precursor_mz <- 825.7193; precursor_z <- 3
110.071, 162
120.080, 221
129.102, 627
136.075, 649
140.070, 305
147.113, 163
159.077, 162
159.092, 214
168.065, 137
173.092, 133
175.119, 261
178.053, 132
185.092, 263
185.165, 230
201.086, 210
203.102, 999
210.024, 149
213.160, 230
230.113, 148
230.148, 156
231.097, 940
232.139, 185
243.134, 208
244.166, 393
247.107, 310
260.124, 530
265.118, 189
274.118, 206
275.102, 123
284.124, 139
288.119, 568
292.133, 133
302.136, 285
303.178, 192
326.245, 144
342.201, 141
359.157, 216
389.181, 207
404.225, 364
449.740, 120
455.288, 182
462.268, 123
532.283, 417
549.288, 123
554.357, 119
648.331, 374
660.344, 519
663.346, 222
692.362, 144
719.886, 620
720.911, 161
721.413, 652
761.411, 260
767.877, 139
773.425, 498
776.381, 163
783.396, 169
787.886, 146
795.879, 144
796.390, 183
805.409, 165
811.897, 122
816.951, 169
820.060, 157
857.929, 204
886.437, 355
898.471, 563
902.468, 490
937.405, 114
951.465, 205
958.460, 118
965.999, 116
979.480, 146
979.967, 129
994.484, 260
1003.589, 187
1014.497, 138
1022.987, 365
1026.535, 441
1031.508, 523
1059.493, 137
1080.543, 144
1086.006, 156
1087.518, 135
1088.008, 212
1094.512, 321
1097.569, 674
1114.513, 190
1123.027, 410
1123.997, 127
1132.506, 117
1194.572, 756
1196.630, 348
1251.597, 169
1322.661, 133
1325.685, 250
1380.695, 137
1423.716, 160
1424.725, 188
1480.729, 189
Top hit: unidentified
Observed mass: 2474.136 Da

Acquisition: Biological source: Mus musculus. The sample: material: keratinocytes; genotype: Cre-inducible TurboID-MAP3K1 transgenic. The proteins were cleaved with trypsin. Acquisition: HCD on Orbitrap Eclipse.